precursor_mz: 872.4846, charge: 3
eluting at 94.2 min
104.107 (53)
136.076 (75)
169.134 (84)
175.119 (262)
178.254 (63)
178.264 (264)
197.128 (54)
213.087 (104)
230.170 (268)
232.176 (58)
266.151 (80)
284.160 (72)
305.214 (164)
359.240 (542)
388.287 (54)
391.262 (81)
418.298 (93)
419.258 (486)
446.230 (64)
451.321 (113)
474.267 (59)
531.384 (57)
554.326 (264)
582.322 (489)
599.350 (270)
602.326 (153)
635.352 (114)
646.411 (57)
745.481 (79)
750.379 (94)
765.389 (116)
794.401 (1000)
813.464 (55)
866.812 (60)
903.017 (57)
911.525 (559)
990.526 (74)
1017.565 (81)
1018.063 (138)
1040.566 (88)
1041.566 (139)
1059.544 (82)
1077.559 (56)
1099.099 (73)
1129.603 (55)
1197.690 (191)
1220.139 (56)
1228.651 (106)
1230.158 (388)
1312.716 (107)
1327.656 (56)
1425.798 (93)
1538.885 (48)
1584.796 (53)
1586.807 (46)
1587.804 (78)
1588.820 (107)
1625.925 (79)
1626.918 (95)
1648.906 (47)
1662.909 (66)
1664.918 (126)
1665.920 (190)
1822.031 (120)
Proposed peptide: [+304.2071]-NYPDPVSIIDK[+304.2071]YGADALR
Confidence: 0.99
Precursor mass error: +2.6 ppm | Share of listed intensity explained: 68% | Backbone bonds with an ion: 13 of 17 | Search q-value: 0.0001 | Protein match: Isoleucine--tRNA ligase, cytoplasmic (Iars1, Q8BU30) | Position in protein: 607-624
Peak labels: y1 at 175.12, y3 at 359.24, y4 at 474.27, y6 at 602.33, y7 at 765.39, y8 at 1197.69, y8^2 at 599.35, y9 at 1312.72, y10 at 1425.80, y11 at 1538.89, y12 at 1625.93, y12^2 at 813.46, y14 at 1822.03, y14^2 at 911.53, y16^2 at 1017.57, y17^2 at 1099.10, b1 at 419.26, b2 at 582.32, b4 at 794.40, b6 at 990.53, b7 at 1077.56, y14-NH3^2 at 903.02, b7-H2O at 1059.54, a1 at 391.26, a2 at 554.33, parent-NH3^3 at 866.81, int PV-CO at 169.13, int PV at 197.13, int PD at 213.09, int PVS-H2O at 266.15, int PVS at 284.16, Imm-Y at 136.08, whole tag at 305.21, y16^2+i at 1018.06, y12+i at 1626.92

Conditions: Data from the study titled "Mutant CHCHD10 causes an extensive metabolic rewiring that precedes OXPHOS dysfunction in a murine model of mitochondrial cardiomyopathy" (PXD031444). The sample is from Mus musculus. The sample: material: heart. Cleavage enzyme: trypsin. Spectra were recorded on Orbitrap Fusion Lumos using HCD fragmentation.